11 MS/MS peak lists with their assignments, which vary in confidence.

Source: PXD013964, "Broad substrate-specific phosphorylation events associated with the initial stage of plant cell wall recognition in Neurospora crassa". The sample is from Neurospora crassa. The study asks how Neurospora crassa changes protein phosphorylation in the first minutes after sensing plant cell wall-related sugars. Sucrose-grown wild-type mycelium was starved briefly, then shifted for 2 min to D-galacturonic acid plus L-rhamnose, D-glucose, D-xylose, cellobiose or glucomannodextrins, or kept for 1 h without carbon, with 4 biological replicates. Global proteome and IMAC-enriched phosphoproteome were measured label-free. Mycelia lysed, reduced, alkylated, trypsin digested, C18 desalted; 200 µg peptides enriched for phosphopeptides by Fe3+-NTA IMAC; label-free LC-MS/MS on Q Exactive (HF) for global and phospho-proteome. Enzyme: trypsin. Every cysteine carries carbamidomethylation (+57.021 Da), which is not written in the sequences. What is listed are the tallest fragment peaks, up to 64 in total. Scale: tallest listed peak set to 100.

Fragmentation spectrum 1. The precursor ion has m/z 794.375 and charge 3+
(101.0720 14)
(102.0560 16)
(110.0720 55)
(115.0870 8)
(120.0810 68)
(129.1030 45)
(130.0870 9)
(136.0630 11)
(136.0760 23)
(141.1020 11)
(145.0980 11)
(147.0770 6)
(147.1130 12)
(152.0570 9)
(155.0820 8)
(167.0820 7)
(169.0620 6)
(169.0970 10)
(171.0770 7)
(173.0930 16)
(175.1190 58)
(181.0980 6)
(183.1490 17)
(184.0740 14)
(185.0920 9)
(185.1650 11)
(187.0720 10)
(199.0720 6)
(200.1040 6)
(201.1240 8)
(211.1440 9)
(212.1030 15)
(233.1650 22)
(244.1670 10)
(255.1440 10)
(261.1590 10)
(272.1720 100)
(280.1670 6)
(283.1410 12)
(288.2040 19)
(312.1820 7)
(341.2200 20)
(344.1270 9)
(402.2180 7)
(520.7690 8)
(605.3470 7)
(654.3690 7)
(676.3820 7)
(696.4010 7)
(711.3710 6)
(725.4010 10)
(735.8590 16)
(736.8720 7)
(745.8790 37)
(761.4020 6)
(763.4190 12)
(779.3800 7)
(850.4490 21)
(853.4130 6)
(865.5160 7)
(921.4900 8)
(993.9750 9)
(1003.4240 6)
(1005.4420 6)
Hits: {"IFGGSTDNLSIS[Phospho]STASSASVMIR": 0.25, "IFGGSTDNLSISS[Phospho]TASSASVMIR": 0.20, "IFGGSTDNLS[Phospho]ISSTASSASVMIR": 0.20, "IFGGSTDNLSISST[Phospho]ASSASVMIR": 0.15}
Observed mass: 2380.103 Da
Annotated peaks, taking the likeliest candidate: y1 = 175.1190; y2 = 288.2040; y5 = 605.3470; y6 = 676.3820; y7 = 763.4190; y8 = 850.4490; y9 = 921.4900; b2 = 261.1590; y3-17 = 402.2180; a2 = 233.1650; Imm-F = 120.0810

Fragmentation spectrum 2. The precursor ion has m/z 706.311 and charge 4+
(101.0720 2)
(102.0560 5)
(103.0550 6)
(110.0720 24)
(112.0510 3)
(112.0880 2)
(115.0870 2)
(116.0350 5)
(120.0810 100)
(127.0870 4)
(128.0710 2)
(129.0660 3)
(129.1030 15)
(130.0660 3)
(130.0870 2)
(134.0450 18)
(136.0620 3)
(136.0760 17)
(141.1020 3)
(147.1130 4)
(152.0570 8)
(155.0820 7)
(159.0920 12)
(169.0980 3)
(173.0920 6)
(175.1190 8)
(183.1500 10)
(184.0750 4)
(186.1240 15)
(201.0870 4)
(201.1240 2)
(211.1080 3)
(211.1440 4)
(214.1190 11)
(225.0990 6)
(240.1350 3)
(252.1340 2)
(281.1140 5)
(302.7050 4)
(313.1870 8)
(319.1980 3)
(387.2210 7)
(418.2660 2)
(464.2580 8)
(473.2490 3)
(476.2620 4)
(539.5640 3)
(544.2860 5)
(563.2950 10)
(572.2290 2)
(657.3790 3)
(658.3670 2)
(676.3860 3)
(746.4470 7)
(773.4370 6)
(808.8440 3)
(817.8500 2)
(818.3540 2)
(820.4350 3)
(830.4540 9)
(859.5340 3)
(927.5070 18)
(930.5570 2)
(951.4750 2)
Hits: {"HSGDSGRPSTSHS[Phospho]TNSGYPGPLSGPFR": 0.20, "HSGDSGRPSTSHSTNS[Phospho]GYPGPLSGPFR": 0.20, "HSGDSGRPSTS[Phospho]HSTNSGYPGPLSGPFR": 0.15, "HSGDSGRPSTSHST[Phospho]NSGYPGPLSGPFR": 0.10}
Observed mass: 2821.215 Da
Annotated peaks, taking the likeliest candidate: y1 = 175.1190; y4 = 476.2620; y5 = 563.2950; y6 = 676.3860; y7 = 773.4370; y7^2 = 387.2210; y8 = 830.4540; y9 = 927.5070; y9^2 = 464.2580; b2 = 225.0990; y6-18 = 658.3670; b17-98^2 = 817.8500; internal-PG-28 = 127.0870; internal-PG = 155.0820; internal-PL-28 = 183.1500; internal-LS = 201.1240; internal-PL = 211.1440; internal-PGP = 252.1340; Imm-H = 110.0720; Imm-R-17 = 112.0880; Imm-F = 120.0810; Imm-Y = 136.0760; b17-98^2+i = 818.3540

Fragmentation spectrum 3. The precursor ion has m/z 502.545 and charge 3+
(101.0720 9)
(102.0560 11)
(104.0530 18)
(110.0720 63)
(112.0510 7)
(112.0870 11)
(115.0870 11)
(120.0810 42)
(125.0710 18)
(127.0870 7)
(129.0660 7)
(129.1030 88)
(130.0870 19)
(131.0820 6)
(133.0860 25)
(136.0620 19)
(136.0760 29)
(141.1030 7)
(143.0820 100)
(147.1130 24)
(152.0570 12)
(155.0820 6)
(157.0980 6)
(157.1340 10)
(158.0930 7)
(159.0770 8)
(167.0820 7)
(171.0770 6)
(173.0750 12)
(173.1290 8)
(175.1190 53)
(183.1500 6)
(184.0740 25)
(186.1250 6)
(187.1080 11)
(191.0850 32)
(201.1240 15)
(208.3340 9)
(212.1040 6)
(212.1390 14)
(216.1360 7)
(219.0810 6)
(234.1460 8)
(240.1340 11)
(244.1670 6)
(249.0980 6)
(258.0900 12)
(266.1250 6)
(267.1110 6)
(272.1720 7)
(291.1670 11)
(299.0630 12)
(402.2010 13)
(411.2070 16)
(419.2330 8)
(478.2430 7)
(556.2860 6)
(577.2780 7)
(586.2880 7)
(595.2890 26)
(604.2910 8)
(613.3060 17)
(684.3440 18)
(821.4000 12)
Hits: {"SMGS[Phospho]LEHAGHQGSK": 0.85, "S[Phospho]MGSLEHAGHQGSK": 0.15}
Intensity explained: 41%
Bonds covered: 8 of 13
Observed mass: 1504.613 Da
Order not shown by the fragments: S1-M2, G3-E6, H10-Q11
Annotated peaks, taking the likeliest candidate: y1 = 147.1130; y2 = 234.1460; y3 = 291.1670; y5 = 556.2860; y6 = 613.3060; y7 = 684.3440; y8 = 821.4000; y8^2 = 411.2070; b2 = 219.0810; y1-18 = 129.1030; y1-17 = 130.0870; y2-18 = 216.1360; y4-17 = 402.2010; y6-18 = 595.2890; b3-18 = 258.0900; a2 = 191.0850; internal-HAG = 266.1250; Imm-Q = 101.0720; Imm-E = 102.0560; Imm-M = 104.0530; Imm-H = 110.0720

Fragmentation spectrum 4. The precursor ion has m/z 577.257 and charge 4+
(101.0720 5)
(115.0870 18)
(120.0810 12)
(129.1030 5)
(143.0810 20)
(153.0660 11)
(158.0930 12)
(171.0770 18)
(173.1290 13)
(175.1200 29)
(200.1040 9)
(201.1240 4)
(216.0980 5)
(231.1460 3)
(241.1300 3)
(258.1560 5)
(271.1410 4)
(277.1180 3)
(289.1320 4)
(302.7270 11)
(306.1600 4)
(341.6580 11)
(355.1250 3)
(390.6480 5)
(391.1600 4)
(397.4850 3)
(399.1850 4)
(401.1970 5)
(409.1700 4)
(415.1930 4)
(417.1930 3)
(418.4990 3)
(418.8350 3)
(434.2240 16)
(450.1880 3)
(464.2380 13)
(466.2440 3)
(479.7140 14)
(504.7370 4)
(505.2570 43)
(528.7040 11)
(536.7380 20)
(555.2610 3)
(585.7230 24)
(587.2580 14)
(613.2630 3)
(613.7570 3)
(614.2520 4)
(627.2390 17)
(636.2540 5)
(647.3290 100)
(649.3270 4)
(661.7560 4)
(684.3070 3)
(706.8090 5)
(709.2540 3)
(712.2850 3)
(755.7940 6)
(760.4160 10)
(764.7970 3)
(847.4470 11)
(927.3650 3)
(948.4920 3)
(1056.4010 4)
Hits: {"TRS[Phospho]HM[Oxidation]AFENTSTSIAAAQMR": 0.95}
Intensity explained: 81%
Bonds covered: 15 of 19
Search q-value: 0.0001
Observed mass: 2304.999 Da
Order not shown by the fragments: T1-R2, S3-M5
Annotated peaks: y1 = 175.1200; y2 = 306.1600; y3 = 434.2240; y4 = 505.2570; y6 = 647.3290; y7 = 760.4160; y8 = 847.4470; y9 = 948.4920; b2 = 258.1560; b5 = 709.2540; b5^2 = 355.1250; b6^2 = 390.6480; b7 = 927.3650; b8 = 1056.4010; b8^2 = 528.7040; b9^2 = 585.7230; b10^2 = 636.2540; y1-17 = 158.0930; y2-17 = 289.1320; y3-17 = 417.1930; y9-17^2 = 466.2440; b2-17 = 241.1300; b4-98 = 464.2380; b6-98^2 = 341.6580; b7-98^2 = 415.1930; b8-98^2 = 479.7140; b9-98^2 = 536.7380; b10-98^2 = 587.2580; b10-18^2 = 627.2390; b13-18^2 = 764.7970; internal-AA-28 = 115.0870; internal-AA = 143.0810; internal-SI-28 = 173.1290; internal-AQ = 200.1040; internal-SI = 201.1240; internal-NT = 216.0980; internal-AAQ = 271.1410; internal-FE = 277.1180; internal-FEN = 391.1600; Imm-Q = 101.0720; Imm-F = 120.0810

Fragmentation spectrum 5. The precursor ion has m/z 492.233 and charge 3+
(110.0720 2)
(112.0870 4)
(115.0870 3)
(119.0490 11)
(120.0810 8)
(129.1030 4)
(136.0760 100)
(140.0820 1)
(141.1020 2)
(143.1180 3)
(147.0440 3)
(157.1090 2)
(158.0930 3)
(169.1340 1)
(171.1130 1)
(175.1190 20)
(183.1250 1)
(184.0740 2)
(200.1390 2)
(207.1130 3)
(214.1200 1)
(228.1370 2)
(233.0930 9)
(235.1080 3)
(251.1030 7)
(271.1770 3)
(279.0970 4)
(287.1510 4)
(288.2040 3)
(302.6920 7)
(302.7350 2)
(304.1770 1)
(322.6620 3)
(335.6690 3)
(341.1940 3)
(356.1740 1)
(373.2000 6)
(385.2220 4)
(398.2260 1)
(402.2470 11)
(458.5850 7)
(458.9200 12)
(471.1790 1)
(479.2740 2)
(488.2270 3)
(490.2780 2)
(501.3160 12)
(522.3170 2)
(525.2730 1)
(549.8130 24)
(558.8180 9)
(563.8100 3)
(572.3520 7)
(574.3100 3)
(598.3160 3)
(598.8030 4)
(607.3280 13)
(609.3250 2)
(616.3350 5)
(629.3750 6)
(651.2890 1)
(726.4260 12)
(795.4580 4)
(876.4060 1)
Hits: {"YDFRS[Phospho]PGAVNLR": 0.99}
Intensity explained: 67%
Bonds covered: 9 of 11
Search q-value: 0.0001
Observed mass: 1473.677 Da
Order not shown by the fragments: Y1-D2, R4-S5
Annotated peaks: y1 = 175.1190; y2 = 288.2040; y3 = 402.2470; y4 = 501.3160; y5 = 572.3520; y6 = 629.3750; y7 = 726.4260; y9^2 = 525.2730; y10^2 = 598.8030; b2 = 279.0970; y1-18 = 157.1090; y1-17 = 158.0930; y2-17 = 271.1770; y3-17 = 385.2220; y8-98 = 795.4580; y8-98^2 = 398.2260; y10-98^2 = 549.8130; y11-98^2 = 607.3280; b5-98 = 651.2890; b8-98 = 876.4060; a2 = 251.1030; internal-AV-28 = 143.1180; internal-AV = 171.1130; internal-NL-28 = 200.1390; internal-VN = 214.1200; internal-NL = 228.1370; internal-FR = 304.1770; internal-FRS[Phospho] = 471.1790; Imm-R-17 = 112.0870; Imm-F = 120.0810; Imm-Y = 136.0760

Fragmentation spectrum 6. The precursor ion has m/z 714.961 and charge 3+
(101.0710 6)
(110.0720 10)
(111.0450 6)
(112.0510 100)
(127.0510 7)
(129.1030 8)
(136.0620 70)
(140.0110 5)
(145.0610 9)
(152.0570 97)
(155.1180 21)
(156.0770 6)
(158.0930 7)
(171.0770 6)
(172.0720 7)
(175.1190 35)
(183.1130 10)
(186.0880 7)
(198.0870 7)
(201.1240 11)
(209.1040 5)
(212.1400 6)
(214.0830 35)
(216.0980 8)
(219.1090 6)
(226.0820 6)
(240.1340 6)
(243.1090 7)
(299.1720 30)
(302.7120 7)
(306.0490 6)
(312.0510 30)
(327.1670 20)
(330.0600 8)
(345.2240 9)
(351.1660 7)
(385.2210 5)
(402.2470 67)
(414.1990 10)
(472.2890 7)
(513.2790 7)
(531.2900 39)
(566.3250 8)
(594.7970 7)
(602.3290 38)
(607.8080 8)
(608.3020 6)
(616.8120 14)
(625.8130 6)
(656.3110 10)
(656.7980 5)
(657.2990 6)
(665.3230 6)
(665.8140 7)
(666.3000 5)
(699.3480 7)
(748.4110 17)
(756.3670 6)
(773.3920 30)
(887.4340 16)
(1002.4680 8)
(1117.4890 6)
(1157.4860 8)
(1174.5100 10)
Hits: {"SGS[Phospho]ISGGQNTGDDNGNAEGGLR": 0.55, "SGSIS[Phospho]GGQNTGDDNGNAEGGLR": 0.20, "S[Phospho]GSISGGQNTGDDNGNAEGGLR": 0.15, "SGSISGGQNT[Phospho]GDDNGNAEGGLR": 0.10}
Observed mass: 2141.861 Da
Annotated peaks, taking the likeliest candidate: y1 = 175.1190; y3 = 345.2240; y4 = 402.2470; y5 = 531.2900; y6 = 602.3290; y8 = 773.3920; y9 = 887.4340; y10 = 1002.4680; y11 = 1117.4890; y12 = 1174.5100; b2 = 145.0610; y1-17 = 158.0930; y4-17 = 385.2210; y5-18 = 513.2790; y7-17 = 699.3480; y8-17 = 756.3670; y12-17 = 1157.4860; b2-18 = 127.0510; b3-98 = 214.0830; b4-98 = 327.1670; b5-98 = 414.1990; internal-GGQ = 243.1090; Imm-Q = 101.0710

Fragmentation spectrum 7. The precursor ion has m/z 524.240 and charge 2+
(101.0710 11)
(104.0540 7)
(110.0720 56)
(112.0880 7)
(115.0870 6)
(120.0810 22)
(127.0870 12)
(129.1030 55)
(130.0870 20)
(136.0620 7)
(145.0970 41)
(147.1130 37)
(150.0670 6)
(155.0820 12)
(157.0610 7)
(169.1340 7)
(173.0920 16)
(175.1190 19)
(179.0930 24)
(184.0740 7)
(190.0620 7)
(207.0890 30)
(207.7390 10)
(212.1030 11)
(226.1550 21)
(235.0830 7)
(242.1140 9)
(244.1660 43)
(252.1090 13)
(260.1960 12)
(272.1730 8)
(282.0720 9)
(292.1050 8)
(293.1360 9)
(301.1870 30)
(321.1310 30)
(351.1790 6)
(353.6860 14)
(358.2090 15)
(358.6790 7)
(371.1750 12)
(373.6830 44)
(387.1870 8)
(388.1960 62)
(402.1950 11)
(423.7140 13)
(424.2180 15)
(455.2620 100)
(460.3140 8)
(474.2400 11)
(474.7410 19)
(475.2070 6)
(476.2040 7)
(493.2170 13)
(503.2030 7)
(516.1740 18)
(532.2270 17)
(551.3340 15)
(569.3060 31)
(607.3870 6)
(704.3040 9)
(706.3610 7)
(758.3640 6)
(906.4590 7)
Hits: {"AS[Phospho]SDFSLLK": 0.55, "ASS[Phospho]DFSLLK": 0.35}
Observed mass: 1046.465 Da
Annotated peaks, taking the likeliest candidate: y1 = 147.1130; y2 = 260.1960; y4 = 460.3140; y5 = 607.3870; y1-18 = 129.1030; y1-17 = 130.0870; Imm-F = 120.0810

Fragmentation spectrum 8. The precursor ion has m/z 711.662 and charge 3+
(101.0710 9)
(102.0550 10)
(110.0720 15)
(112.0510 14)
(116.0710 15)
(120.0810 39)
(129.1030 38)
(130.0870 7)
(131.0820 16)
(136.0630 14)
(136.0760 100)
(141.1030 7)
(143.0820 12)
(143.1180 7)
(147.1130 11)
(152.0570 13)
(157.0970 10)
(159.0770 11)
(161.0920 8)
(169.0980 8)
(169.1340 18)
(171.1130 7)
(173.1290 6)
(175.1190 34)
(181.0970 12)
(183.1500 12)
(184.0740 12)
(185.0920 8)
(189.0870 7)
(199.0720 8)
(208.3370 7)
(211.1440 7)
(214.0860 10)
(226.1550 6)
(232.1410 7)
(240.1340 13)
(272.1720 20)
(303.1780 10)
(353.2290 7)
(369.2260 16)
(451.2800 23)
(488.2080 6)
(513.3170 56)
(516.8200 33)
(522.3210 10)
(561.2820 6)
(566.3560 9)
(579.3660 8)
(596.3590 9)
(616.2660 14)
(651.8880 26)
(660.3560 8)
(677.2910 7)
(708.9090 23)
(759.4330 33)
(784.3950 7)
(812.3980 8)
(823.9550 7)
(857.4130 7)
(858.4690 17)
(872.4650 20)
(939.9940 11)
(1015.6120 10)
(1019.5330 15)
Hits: {"EKLESNGGSGSLS[Phospho]FM[Oxidation]PIAGR": 0.35, "EKLESNGGSGS[Phospho]LSFM[Oxidation]PIAGR": 0.20, "EKLES[Phospho]NGGSGSLSFM[Oxidation]PIAGR": 0.20, "EKLESNGGS[Phospho]GSLSFM[Oxidation]PIAGR": 0.15}
Observed mass: 2131.964 Da
Annotated peaks, taking the likeliest candidate: y1 = 175.1190; y2 = 232.1410; y3 = 303.1780; y5 = 513.3170; y6 = 660.3560; b2-18 = 240.1340; a1 = 102.0550; Imm-F = 120.0810

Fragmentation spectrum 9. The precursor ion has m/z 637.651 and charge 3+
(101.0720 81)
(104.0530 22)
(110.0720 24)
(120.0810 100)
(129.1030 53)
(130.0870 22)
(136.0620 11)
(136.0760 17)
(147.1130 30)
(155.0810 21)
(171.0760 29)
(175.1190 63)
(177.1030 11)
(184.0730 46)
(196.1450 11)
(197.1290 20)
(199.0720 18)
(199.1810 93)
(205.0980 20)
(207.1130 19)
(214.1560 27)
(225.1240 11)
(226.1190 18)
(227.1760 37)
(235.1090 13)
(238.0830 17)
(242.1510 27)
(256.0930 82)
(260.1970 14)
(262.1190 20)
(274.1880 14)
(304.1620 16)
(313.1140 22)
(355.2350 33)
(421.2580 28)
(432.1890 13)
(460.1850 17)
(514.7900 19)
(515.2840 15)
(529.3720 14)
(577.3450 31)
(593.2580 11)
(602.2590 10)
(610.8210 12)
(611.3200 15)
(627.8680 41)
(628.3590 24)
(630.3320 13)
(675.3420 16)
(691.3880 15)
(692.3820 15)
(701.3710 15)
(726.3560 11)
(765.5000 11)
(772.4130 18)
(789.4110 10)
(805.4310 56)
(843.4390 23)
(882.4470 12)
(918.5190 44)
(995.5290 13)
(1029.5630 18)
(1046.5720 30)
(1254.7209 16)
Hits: {"S[Phospho]EGGFVPGATYHVGVLLK": 0.99}
Intensity explained: 31%
Bonds covered: 5 of 17
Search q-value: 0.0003
Observed mass: 1909.931 Da
Order not shown by the fragments: S1-V6, P7-Y11, H12-V13, G14-L16
Annotated peaks: y1 = 147.1130; y2 = 260.1970; y5 = 529.3720; y7 = 765.5000; y12 = 1254.7209; y12^2 = 627.8680; y1-18 = 129.1030; y1-17 = 130.0870; b2-98 = 199.0720; b3-98 = 256.0930; b4-98 = 313.1140; b5-98 = 460.1850; internal-PGA = 226.1190; internal-GGF = 262.1190; Imm-H = 110.0720; Imm-F = 120.0810; Imm-Y = 136.0760

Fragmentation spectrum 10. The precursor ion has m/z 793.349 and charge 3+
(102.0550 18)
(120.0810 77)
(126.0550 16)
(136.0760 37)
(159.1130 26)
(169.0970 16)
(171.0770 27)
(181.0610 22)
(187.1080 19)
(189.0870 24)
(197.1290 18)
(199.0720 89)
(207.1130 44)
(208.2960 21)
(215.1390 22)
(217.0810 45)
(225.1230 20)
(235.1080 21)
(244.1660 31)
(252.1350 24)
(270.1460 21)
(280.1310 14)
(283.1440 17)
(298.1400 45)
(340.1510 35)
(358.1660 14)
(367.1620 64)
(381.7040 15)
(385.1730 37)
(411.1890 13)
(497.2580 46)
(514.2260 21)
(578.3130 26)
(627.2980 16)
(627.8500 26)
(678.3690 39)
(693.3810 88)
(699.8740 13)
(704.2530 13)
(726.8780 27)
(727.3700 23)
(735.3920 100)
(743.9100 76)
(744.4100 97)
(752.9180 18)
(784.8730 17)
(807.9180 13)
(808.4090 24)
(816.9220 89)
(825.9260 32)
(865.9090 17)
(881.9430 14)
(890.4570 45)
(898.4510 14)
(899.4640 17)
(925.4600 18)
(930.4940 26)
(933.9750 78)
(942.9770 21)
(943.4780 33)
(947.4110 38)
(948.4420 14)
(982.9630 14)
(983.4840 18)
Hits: {"ESVS[Phospho]FYNTVSRPAS[Phospho]PVGGHRA": 0.40, "ESVSFYNTVS[Phospho]RPAS[Phospho]PVGGHRA": 0.30, "ES[Phospho]VSFYNTVSRPAS[Phospho]PVGGHRA": 0.10}
Observed mass: 2377.025 Da
Annotated peaks, taking the likeliest candidate: y5 = 497.2580; y7 = 693.3810; y17^2 = 948.4420; b2 = 217.0810; y8-98^2 = 381.7040; y10-98 = 930.4940; y12-18^2 = 627.2980; y14-18^2 = 727.3700; y15-17^2 = 784.8730; y16-98^2 = 825.9260; y16-18^2 = 865.9090; y17-98^2 = 899.4640; y18-98^2 = 982.9630; b2-18 = 199.0720; b3-18 = 298.1400; b4-98 = 385.1730; a1 = 102.0550; a2 = 189.0870; Imm-F = 120.0810; Imm-Y = 136.0760

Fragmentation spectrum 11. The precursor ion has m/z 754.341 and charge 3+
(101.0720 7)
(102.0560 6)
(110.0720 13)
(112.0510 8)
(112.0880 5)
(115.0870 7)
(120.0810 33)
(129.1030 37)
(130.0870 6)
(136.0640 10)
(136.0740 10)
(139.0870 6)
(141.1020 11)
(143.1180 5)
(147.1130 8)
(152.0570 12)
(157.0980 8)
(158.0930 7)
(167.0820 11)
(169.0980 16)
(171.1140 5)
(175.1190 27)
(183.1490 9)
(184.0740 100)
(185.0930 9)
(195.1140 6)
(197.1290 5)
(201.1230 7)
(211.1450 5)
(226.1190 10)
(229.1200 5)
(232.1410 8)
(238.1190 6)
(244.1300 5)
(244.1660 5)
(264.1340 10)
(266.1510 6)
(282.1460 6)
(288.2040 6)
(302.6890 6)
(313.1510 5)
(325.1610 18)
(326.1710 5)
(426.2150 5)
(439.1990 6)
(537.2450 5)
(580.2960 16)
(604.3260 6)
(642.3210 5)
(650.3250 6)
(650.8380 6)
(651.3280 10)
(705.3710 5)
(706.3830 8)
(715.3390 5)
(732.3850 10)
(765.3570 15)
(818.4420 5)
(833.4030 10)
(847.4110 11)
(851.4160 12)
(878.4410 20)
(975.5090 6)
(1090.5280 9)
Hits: {"T[Phospho]M[Oxidation]SDKTSNPLDKDQMQGLR": 0.30, "TM[Oxidation]S[Phospho]DKTSNPLDKDQMQGLR": 0.25, "TM[Oxidation]SDKTS[Phospho]NPLDKDQMQGLR": 0.20, "TM[Oxidation]SDKT[Phospho]SNPLDKDQMQGLR": 0.15}
Observed mass: 2260.001 Da
Annotated peaks, taking the likeliest candidate: y1 = 175.1190; y2 = 288.2040; y5 = 604.3260; y6 = 732.3850; y7 = 847.4110; y8 = 975.5090; y9 = 1090.5280; y11^2 = 650.8380; y1-17 = 158.0930; y11-17^2 = 642.3210; b10-98^2 = 537.2450; Imm-Q = 101.0720; Imm-R-17 = 112.0880